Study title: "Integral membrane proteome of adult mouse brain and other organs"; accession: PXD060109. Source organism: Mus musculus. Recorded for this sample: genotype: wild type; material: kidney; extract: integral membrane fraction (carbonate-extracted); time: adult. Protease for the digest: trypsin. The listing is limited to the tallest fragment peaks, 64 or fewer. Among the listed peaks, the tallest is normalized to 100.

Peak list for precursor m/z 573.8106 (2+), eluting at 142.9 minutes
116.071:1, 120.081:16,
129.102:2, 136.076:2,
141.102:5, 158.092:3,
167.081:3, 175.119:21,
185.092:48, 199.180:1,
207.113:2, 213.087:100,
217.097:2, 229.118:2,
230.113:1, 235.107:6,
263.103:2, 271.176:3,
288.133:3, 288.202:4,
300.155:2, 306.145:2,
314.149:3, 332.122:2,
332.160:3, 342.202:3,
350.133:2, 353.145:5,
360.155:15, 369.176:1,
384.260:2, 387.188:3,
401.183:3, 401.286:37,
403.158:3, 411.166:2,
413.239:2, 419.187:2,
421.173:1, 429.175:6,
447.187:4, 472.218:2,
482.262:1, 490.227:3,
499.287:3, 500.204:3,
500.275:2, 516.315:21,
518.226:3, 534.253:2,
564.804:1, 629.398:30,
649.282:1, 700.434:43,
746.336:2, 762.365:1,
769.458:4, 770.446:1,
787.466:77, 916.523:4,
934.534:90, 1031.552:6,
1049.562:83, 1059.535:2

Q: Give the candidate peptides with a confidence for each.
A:
1. NSGTSALEVLR, probability 0.99

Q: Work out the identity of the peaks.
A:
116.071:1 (unassigned), 120.081:16 (unassigned),
129.102:2 (unassigned), 136.076:2 (unassigned),
141.102:5 (unassigned), 158.092:3 (y1-NH3),
167.081:3 (unassigned), 175.119:21 (y1),
185.092:48 (unassigned), 199.180:1 (unassigned),
207.113:2 (unassigned), 213.087:100 (unassigned),
217.097:2 (unassigned), 229.118:2 (unassigned),
230.113:1 (unassigned), 235.107:6 (unassigned),
263.103:2 (unassigned), 271.176:3 (y2-NH3),
288.133:3 (unassigned), 288.202:4 (y2),
300.155:2 (unassigned), 306.145:2 (unassigned),
314.149:3 (unassigned), 332.122:2 (unassigned),
332.160:3 (unassigned), 342.202:3 (internal LEV),
350.133:2 (unassigned), 353.145:5 (unassigned),
360.155:15 (b4), 369.176:1 (unassigned),
384.260:2 (unassigned), 387.188:3 (unassigned),
401.183:3 (unassigned), 401.286:37 (unassigned),
403.158:3 (unassigned), 411.166:2 (unassigned),
413.239:2 (internal ALEV), 419.187:2 (a5),
421.173:1 (unassigned), 429.175:6 (b5-H2O),
447.187:4 (b5), 472.218:2 (unassigned),
482.262:1 (unassigned), 490.227:3 (a6),
499.287:3 (y4-NH3), 500.204:3 (b6-H2O),
500.275:2 (unassigned), 516.315:21 (y4),
518.226:3 (b6), 534.253:2 (unassigned),
564.804:1 (precursor-H2O²⁺), 629.398:30 (y5),
649.282:1 (unassigned), 700.434:43 (y6),
746.336:2 (unassigned), 762.365:1 (unassigned),
769.458:4 (y7-H2O), 770.446:1 (y7-NH3),
787.466:77 (y7), 916.523:4 (unassigned),
934.534:90 (unassigned), 1031.552:6 (unassigned),
1049.562:83 (unassigned), 1059.535:2 (unassigned)

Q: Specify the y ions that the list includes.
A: y1, y2, y4, y5, y6 and y7.

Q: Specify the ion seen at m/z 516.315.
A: That's y4 at m/z 516.315, in other words the last 4 residues (EVLR), charge 1+.

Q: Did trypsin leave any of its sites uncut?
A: It has none.